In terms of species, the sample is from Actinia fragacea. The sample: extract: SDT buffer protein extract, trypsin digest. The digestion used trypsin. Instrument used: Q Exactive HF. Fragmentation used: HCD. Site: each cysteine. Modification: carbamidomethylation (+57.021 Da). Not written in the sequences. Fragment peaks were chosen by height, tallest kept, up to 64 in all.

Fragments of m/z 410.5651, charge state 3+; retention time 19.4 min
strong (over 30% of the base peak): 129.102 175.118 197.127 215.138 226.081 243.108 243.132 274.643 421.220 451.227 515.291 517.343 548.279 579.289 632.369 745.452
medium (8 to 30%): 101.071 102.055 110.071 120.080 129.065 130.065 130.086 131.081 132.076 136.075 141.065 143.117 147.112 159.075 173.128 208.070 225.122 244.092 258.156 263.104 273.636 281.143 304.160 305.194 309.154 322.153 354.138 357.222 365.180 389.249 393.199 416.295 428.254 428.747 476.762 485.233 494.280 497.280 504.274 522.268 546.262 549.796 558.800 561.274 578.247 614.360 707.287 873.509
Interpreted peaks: 147.112 y1 | 416.295 y3 | 517.343 y4 | 632.369 y5 | 745.452 y6 | 873.509 y7 | 494.280 y8^2 | 558.800 y9^2 | 243.132 b2 | 485.233 b4 | 129.102 y1-H2O | 130.086 y1-NH3 | 614.360 y5-H2O | 428.254 y7-H2O^2 | 428.747 y7-NH3^2 | 549.796 y9-H2O^2 | 225.122 b2-H2O | 215.138 a2 | 101.071 imm. Q | 102.055 imm. E
Match: LENQIDTLRK - secure, 99%
Theoretical neutral mass: 1228.6776 Da; Precursor error: -3.3 ppm; Explained intensity: 35%; Bonds covered: 8 of 9; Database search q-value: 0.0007; Protein: Major antigen-like (LOC116302485, A0A6P8ILG1); Location: 953-962; Observed mass: 1228.673 Da; Order not fixed by the main ion series: L8-R9